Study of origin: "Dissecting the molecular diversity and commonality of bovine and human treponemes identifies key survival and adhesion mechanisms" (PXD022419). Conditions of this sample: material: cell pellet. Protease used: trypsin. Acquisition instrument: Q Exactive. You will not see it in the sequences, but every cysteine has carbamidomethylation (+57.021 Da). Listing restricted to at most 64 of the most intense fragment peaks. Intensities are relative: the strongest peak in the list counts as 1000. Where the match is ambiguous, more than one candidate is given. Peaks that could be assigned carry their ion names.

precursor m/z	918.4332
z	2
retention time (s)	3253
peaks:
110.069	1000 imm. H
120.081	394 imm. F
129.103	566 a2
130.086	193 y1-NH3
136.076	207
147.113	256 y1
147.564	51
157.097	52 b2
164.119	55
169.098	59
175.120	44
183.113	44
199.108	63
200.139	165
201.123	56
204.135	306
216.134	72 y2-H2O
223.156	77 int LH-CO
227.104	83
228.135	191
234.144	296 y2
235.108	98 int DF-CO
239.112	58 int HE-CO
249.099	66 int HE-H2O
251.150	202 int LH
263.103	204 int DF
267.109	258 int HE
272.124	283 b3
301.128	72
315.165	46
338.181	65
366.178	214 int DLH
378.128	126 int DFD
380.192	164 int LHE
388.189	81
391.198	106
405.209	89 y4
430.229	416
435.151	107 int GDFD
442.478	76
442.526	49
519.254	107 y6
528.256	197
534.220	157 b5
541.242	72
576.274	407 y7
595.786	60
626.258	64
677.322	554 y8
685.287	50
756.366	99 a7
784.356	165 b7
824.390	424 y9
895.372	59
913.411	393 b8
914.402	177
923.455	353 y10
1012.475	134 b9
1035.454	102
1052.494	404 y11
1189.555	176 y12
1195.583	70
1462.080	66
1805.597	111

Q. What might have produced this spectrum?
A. VGDFDLHEVFTGGGGNSK (secure)